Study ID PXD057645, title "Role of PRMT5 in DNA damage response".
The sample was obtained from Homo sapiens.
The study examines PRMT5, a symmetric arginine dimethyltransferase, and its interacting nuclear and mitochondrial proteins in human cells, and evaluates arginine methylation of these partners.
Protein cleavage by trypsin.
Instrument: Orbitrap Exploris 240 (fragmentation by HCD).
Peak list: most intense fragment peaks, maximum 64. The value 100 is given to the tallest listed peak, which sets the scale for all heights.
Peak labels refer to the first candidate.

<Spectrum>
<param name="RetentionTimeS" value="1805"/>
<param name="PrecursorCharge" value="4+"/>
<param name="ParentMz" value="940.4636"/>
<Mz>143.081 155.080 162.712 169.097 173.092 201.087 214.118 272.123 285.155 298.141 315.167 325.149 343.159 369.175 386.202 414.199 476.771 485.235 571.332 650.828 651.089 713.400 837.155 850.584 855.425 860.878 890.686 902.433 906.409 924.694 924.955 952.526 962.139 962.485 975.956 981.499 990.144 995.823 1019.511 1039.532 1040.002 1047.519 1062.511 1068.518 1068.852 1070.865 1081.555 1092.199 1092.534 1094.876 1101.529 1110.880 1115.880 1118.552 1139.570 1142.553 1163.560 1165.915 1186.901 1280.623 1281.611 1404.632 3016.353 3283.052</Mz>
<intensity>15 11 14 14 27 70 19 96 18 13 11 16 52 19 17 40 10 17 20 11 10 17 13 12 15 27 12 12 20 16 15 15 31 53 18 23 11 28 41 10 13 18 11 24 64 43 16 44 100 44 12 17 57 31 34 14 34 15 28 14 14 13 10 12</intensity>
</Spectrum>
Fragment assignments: 143.081 is internal AA, 155.080 is internal PG, 169.097 is internal PA, 173.092 is a2, 201.087 is b2, 214.118 is internal AAA, 272.123 is b3, 285.155 is internal AAAA, 298.141 is internal EPA, 315.167 is a4, 325.149 is b4-H2O, 343.159 is b4, 369.175 is internal EPAA, 386.202 is a5, 414.199 is b5, 476.771 is y11++, 485.235 is b6, 571.332 is y6, 713.400 is y8, 952.526 is y11, 962.139 is y29+++, 981.499 is y20++, 995.823 is y30+++, 1019.511 is y31+++, 1068.518 is y32+++, 1068.852 is y32+++ isotope, 1081.555 is y12, 1092.199 is y33+++, 1092.534 is y33+++ isotope, 1115.880 is y34+++, 1139.570 is y35+++, 1186.901 is y37+++, 1280.623 is y26++
Best candidate: AEAAAAAM[Oxidation]ATPARPGEAEDAAERPLQDEPAAAAGPGKGR
Match confidence: 90%
PTMs: oxidation on M8 | Formula: C155H252N50O57S | Theoretical neutral mass: 3757.8078 Da | Backbone bonds with an ion: 15 of 38 | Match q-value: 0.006 | Taxon: Homo sapiens